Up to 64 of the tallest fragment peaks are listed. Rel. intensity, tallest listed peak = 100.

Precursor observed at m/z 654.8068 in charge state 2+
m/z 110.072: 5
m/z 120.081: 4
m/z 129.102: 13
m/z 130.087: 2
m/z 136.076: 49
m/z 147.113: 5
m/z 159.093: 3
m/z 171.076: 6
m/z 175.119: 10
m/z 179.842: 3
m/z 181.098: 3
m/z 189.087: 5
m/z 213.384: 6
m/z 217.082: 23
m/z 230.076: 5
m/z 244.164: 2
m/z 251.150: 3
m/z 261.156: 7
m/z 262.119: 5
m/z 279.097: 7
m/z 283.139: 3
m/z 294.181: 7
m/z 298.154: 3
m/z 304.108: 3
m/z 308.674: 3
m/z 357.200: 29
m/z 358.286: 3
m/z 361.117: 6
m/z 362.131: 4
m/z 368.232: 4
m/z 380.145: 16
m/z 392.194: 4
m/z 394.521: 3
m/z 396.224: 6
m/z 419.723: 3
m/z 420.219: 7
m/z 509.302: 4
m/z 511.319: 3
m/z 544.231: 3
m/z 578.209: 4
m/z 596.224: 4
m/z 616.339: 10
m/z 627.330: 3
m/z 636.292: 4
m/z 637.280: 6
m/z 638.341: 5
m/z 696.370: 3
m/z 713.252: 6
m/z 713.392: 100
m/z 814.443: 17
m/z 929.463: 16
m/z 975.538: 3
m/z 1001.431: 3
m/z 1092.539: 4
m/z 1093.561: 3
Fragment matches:
y7+: 713.392
Y immonium: 136.076
y7++: 357.200
b2+: 217.082
y8+: 814.443
y9+: 929.463
b3+: 380.145
y6+: 616.339
y1+: 175.119
DY internal: 279.097
PPV internal: 294.181
y4+: 420.219
a2+: 189.087
b3-H2O+: 362.131
b5+: 596.224
b5-H2O+: 578.209
y10+: 1092.539
y7-NH3+: 696.370
y6++: 308.674
Putative peptide: TDYDTPPVSASR
Chance of being right: 0.99
Competing matches: n/a
Calculated monoisotopic mass: 1307.5994 Da
Matched intensity: 68%
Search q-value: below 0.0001
Precursor neutral mass: 1307.599 Da

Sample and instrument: Source species: Maribacter sp. MAR_2009_72. Experimental condition: strain: MAR_2009_72 (DSM 29384); material: cells; medium: HaHa_100V with 0.3 g/L casamino acids; treatment: galactose; dose: 2 g/L; time: harvest at OD600 0.25. Proteolytic enzyme: trypsin. Mass spectrometer Q Exactive HF, fragmentation HCD.